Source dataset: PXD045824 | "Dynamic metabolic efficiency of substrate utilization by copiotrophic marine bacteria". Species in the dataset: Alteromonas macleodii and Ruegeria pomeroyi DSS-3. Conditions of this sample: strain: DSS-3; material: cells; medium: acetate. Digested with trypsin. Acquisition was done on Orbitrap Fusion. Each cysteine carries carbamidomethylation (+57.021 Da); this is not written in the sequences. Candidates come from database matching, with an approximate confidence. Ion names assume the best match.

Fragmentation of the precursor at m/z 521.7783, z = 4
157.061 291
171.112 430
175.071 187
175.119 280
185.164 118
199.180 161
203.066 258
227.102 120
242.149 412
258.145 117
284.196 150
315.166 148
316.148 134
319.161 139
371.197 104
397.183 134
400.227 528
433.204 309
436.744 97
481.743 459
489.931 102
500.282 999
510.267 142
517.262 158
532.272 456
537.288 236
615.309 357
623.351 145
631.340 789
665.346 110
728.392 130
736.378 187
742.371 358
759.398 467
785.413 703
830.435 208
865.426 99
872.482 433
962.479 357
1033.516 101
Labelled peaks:
ion	m/z
y1 +R	175.119
y3 +PQ	400.227
y4 +H	537.288
y5 +Q	665.346
y6 +A	736.378
y7 +E	865.426
y8 +P	962.479
y8++	481.743
y9 +A	1033.516
y9++	517.262
y13+++	489.931
b2 +SD	203.066
b3 +L	316.148
a2	175.071
int STHA	397.183
Ranking:
* SDLISTHALLAPEAQHPQR	0.99
Modified residues: none
Chemical formula: C90H146N28O29
Monoisotopic mass: 2083.0811 Da
Error: +1.5 ppm
Matched intensity: 30%
Backbone bonds with an ion: 11 of 18
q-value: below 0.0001
Protein match: Serine protease (SPO2645, Q5LQ51)
Taxon: Ruegeria pomeroyi
Further peaks fit a co-eluting peptide: GILQVVNGDK [z=2] - b2 171.112, b3 284.196, y3 319.161, y4 433.204, y5 532.272, y6 631.340, y7 759.398, y8 872.482